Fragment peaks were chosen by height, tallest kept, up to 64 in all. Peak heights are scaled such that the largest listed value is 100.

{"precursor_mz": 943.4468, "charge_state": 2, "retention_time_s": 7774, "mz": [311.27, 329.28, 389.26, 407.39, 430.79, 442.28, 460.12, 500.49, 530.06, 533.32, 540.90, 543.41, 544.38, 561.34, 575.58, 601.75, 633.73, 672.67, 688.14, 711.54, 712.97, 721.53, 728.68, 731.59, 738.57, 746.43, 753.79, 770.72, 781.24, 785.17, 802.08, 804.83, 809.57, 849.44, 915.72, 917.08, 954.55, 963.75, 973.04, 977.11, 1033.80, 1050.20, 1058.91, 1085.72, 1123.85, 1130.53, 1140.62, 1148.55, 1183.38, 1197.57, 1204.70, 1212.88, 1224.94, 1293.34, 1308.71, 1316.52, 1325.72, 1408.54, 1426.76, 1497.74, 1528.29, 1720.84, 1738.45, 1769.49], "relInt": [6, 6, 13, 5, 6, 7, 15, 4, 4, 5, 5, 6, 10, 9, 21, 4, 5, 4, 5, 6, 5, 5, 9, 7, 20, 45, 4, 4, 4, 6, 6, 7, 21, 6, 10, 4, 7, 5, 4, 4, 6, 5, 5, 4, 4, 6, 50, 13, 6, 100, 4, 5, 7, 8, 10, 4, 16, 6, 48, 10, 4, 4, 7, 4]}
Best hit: (+43.01)-DTSITQGPSFAYGELEK - 0.85 or anything else - 0.15
Mods: carbamylation on the N-terminus
Elemental formula: C82H124N20O31
Monoisotopic mass: 1884.8741 Da
Precursor error: +2.6 ppm
Bonds covered: 7 of 16
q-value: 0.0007
Peak assignments:
1197.57 → y11+
1140.62 → y10+
1426.76 → y13+
746.43 → b7+
809.57 → y7+
738.57 → y6+
1325.72 → y12+
460.12 → b4+
389.26 → y3+
1148.55 → b11+
1308.71 → y12-NH3+
1497.74 → b14+
544.38 → b5-NH3+
561.34 → b5+
442.28 → b4-H2O+
1130.53 → b11-H2O+
543.41 → b5-H2O+
329.28 → b3-H2O+
533.32 → a5+

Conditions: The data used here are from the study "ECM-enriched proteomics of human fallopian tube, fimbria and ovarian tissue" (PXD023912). Organism(s): Homo sapiens. The sample: material: fimbria; clinical group: healthy; extract: ECM-enriched fraction. Digestion protease: trypsin. The experiment used Q Exactive as its mass spectrometer. Fragment tolerance: 0.5 m/z.